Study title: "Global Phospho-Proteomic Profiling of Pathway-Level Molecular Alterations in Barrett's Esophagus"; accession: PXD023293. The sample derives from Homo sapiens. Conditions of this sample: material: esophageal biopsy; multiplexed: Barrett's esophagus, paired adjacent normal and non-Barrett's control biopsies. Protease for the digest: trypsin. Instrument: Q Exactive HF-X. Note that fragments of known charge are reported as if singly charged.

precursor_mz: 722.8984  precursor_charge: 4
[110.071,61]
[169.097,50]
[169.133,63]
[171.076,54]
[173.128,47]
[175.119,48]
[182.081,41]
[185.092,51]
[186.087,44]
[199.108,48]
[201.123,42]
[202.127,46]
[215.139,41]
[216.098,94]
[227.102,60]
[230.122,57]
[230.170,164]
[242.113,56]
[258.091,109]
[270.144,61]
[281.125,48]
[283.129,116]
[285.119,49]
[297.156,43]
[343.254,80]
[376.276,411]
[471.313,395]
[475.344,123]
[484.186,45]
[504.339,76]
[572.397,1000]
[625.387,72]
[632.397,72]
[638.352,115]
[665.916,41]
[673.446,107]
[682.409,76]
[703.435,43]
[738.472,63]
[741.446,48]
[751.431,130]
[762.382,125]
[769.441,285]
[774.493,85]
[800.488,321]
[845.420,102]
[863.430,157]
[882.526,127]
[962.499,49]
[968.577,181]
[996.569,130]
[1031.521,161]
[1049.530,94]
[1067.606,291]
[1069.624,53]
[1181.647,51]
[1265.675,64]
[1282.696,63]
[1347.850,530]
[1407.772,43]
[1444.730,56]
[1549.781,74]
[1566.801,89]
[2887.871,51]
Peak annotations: 376.276 [y(1) +K[+229.1629]] | 475.344 [y(2) +V] | 572.397 [y(3) +P] | 673.446 [y(4) +T] | 774.493 [y(5) +T] | 343.254 [b(1) +[+229.1629]-L] | 471.313 [b(2) +Q] | 625.387 [b(4) +PG] | 682.409 [b(5) +G] | 769.441 [b(6) +S] | 882.526 [b(7) +L] | 996.569 [b(8) +N] | 1067.606 [b(9) +A] | 1181.647 [b(10) +N] | 1282.696 [b(11) +T] | 751.431 [b(6)-18] | 1265.675 [b(11)-17] | 1566.801 [b(14)-18] | 741.446 [a(6)] | 968.577 [a(8)] | 173.128 [internal SL-28] | 186.087 [internal NA] | 199.108 [internal TP] | 201.123 [internal SL] | 215.139 [internal TI] | 216.098 [internal NT] | 230.170 [intact tag]
Ranking: {"[+229.1629]-LQPGGSLNANTSNTIASTSATTPVK[+229.1629]": 0.99}
Calculated mass: 2887.5657 Da
Precursor mass error: -0.4 ppm
Matched intensity: 57%
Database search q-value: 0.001
Observed mass: 2887.564 Da
Residues the ladder does not order: P3-G4, S12-A20